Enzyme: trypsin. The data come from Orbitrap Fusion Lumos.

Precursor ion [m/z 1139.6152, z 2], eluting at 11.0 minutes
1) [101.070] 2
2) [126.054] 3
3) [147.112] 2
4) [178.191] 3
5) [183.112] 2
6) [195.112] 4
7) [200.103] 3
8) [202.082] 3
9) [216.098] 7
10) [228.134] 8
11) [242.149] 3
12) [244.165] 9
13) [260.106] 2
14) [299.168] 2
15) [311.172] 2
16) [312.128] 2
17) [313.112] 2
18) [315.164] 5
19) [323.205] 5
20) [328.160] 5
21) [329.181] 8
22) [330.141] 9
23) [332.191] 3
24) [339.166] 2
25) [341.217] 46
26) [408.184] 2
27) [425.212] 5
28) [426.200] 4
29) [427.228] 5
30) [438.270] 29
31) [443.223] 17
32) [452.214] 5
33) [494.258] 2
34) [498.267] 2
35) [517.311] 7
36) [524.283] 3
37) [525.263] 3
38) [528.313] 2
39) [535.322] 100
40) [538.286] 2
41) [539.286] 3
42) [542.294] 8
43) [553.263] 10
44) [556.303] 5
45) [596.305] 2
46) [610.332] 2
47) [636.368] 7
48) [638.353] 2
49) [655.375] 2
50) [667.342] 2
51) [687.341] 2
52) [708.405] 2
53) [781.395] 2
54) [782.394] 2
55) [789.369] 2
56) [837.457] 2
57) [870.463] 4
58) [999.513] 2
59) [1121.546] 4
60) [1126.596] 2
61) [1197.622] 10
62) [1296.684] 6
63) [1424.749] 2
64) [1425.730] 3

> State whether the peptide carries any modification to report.
No modifications to list.

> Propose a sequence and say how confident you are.
INSQLVAQQVAQQYATPPPPK
Estimated confidence: 0.99

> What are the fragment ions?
[(147.112, "y_1 +K"), (244.165, "y_2 +P"), (341.217, "y_3 +P"), (438.270, "y_4 +P"), (535.322, "y_5 +P"), (636.368, "y_6 +T"), (870.463, "y_8 +YA"), (1126.596, "y_10 +QQ"), (1197.622, "y_11 +A"), (1296.684, "y_12 +V"), (1424.749, "y_13 +Q"), (228.134, "b_2 +IN"), (315.164, "b_3 +S"), (443.223, "b_4 +Q"), (556.303, "b_5 +L"), (655.375, "b_6 +V"), (323.205, "y_3-H2O"), (425.212, "b_4-H2O"), (426.200, "b_4-NH3"), (539.286, "b_5-NH3"), (638.353, "b_6-NH3"), (708.405, "b_7-H2O"), (528.313, "a_5"), (195.112, "internal PP"), (200.103, "internal AQ"), (202.082, "internal NS"), (216.098, "internal SQ"), (242.149, "internal QL"), (299.168, "internal VAQ"), (311.172, "internal SQL-H2O"), (312.128, "internal NSQ-H2O"), (328.160, "internal AQQ"), (329.181, "internal SQL"), (330.141, "internal NSQ"), (427.228, "internal VAQQ"), (101.070, "imm(Q)")]

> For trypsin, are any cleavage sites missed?
Zero.

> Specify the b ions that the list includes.
b2, b3, b4, b5 and b6.